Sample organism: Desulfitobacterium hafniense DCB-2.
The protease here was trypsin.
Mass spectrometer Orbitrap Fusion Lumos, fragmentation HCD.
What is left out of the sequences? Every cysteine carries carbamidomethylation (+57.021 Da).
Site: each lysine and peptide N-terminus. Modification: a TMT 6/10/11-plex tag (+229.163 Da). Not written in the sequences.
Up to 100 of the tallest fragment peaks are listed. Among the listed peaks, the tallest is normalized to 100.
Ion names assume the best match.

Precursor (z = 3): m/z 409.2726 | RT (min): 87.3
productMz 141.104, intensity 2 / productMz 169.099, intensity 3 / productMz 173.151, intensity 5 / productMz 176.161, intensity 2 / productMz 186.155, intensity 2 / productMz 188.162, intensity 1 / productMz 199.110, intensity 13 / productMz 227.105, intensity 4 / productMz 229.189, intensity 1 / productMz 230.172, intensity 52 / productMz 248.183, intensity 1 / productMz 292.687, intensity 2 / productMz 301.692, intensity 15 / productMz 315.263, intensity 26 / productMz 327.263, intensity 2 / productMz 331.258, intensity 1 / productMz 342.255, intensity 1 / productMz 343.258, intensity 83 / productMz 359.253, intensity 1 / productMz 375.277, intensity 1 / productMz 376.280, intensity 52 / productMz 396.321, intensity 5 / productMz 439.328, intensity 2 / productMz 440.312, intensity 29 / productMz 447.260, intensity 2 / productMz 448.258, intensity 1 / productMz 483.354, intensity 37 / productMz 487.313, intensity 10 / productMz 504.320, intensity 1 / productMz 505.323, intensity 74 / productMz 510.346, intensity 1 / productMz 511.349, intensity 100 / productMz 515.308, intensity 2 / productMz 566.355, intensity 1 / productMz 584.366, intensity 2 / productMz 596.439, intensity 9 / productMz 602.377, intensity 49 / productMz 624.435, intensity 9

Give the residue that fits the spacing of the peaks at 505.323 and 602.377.
The difference is 97.054, which corresponds to proline (P), residue mass 97.053.

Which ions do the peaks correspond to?
376.280 → y1 +K
505.323 → y2 +E
602.377 → y3 +P
301.692 → y3^2
343.258 → b1 +L
440.312 → b2 +P
511.349 → b3 +A
624.435 → b4 +L
359.253 → y1-NH3
487.313 → y2-H2O
584.366 → y3-H2O
292.687 → y3-H2O^2
315.263 → a1
483.354 → a3
596.439 → a4
141.104 → internal-PA-CO
169.099 → internal-PA
199.110 → internal-PE-CO
227.105 → internal-PE
230.172 → intact tag

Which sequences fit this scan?
LPALPEK - 0.99

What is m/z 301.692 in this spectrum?
The peak at m/z 301.692 belongs to y3^2, i.e. the last 3 residues (PEK), charge 2+.